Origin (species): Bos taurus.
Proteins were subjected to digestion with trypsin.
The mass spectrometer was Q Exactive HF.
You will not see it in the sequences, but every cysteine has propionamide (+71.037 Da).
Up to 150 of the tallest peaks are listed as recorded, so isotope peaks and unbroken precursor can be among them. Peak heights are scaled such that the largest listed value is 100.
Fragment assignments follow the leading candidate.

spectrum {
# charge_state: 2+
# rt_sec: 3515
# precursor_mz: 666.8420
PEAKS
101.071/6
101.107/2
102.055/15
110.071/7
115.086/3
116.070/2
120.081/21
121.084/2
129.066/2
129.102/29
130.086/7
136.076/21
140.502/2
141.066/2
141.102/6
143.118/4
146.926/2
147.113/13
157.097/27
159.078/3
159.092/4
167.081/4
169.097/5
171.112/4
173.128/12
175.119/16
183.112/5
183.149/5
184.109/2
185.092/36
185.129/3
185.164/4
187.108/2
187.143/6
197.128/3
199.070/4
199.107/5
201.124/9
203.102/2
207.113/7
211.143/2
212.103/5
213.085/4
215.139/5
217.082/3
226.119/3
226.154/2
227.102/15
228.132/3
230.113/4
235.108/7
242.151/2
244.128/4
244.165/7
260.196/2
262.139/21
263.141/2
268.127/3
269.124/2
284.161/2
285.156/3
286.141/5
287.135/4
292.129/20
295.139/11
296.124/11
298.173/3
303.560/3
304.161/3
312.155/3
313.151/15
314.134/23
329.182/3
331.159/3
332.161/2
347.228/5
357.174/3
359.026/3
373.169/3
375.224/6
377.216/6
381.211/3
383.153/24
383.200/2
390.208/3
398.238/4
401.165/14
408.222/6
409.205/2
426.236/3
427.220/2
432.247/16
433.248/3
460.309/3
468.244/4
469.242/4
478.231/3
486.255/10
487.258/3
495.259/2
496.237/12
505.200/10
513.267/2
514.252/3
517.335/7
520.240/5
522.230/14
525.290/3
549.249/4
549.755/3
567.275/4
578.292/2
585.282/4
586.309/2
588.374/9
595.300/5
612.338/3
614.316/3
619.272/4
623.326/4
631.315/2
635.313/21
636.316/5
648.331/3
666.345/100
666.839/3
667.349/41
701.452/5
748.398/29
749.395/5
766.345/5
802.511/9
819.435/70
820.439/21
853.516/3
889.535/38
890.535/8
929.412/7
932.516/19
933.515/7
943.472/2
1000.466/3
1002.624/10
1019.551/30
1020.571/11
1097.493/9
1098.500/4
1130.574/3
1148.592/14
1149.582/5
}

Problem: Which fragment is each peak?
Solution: y6 at 819.44 | b2 at 185.09 | y8 at 1019.55 | y5 at 748.40 | a2 at 157.10 | b4-H2O at 383.15 | b3 at 314.13 | y4 at 635.31 | y6 M+1 at 820.44 | y7 at 932.52 | y1 at 175.12 | imm. E at 102.06 | PE internal at 227.10 | b4 at 401.17 | y9 at 1148.59 | y3 at 522.23 | SI-CO internal at 173.13 | b5-H2O at 496.24 | b3-H2O at 296.12 | y3-NH3 at 505.20 | a5 at 486.26 | SI internal at 201.12 | y7 M+1 at 933.52 | y5 M+1 at 749.40 | PE-CO internal at 199.11 | SI-H2O internal at 183.11 | y4 M+1 at 636.32 | a3 at 286.14 | y10^2 at 623.33 | b6 at 585.28 | imm. W at 159.09 | ES-H2O internal at 199.07 | b2-H2O at 167.08 | y2-NH3 at 287.14 | b6-H2O at 567.28 | y9-H2O at 1130.57 | IA internal at 185.13 | prec^2 at 666.84 | ES internal at 217.08 | y2 at 304.16 | a5 M+1 at 487.26 | b5 at 514.25 | y10-H2O^2 at 614.32 | a4 at 373.17 | IW[+31.9898] internal at 332.16 | PESI internal at 427.22

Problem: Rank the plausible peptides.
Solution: SPESIALIW[+31.9898]ER
Confidence: highly likely
Other candidates: -